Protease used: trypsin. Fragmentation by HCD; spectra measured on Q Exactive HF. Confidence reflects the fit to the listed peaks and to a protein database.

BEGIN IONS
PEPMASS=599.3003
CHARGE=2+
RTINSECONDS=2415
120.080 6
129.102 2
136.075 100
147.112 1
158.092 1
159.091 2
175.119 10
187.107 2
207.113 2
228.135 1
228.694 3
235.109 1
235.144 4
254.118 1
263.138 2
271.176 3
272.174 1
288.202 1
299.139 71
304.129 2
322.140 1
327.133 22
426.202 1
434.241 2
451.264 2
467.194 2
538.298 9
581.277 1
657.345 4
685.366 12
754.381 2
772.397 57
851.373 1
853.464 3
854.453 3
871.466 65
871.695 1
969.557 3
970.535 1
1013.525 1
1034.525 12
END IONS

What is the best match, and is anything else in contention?
  YYVSFSYLR: very strong

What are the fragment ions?
120.080 (immonium F), 136.075 (immonium Y), 158.092 (y1-17), 175.119 (y1), 187.107 (int(VS)), 207.113 (int(SF-28)), 235.109 (int(SF)), 235.144 (int(YV-28)), 263.138 (int(YV)), 271.176 (y2-17), 288.202 (y2), 299.139 (a2), 304.129 (int(SFS-18)), 322.140 (int(SFS)), 327.133 (b2), 426.202 (b3), 434.241 (y3-17), 451.264 (y3), 538.298 (y4), 685.366 (y5), 754.381 (y6-18), 772.397 (y6), 871.466 (y7), 1034.525 (y8)

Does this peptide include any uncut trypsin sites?
No, none.